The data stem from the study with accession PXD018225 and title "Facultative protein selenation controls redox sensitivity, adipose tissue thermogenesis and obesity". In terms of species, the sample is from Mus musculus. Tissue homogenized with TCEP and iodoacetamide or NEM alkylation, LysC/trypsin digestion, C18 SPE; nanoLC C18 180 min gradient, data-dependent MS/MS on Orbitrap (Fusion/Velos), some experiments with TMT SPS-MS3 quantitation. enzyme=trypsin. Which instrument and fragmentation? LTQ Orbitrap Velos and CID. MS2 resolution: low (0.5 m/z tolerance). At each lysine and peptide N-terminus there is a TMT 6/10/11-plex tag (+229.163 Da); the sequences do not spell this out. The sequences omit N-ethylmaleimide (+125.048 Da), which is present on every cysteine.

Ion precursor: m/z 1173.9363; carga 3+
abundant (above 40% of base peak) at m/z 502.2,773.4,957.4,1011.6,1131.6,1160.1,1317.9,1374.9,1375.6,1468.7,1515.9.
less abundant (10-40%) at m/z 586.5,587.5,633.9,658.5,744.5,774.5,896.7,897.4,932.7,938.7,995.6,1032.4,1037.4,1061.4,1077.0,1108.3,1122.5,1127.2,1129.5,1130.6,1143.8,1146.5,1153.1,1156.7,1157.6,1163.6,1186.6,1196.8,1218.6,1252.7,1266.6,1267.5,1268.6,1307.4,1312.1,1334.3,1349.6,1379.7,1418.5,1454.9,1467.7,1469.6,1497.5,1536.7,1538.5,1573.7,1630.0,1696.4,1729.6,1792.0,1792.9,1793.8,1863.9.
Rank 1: VVETDPSPYCIVAPDTVIHCEGEPIK
Assignment confidence: 0.90
Lower-ranked matches: none
Modified residues: only the fixed ones | Formula: C152[13C]8H249N33[15N]2O49S2 | Calculated monoisotopic mass: 3518.7719 Da | Precursor error: +4.3 ppm | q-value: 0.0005 | Protein match: Transitional endoplasmic reticulum ATPase (Vcp, Q01853) | Residues: 165-190 | Species: Mus musculus
Annotated peaks: 586.5 -> y3; 1129.5 -> y7; 1266.6 -> y8; 633.9 -> y8++; 1379.7 -> y9; 1792.0 -> y13; 896.7 -> y13++; 658.5 -> b4; 773.4 -> b5; 957.4 -> b7; 1374.9 -> b21++; 1467.7 -> b23++; 774.5 -> b5 isotope; 1792.9 -> y13 isotope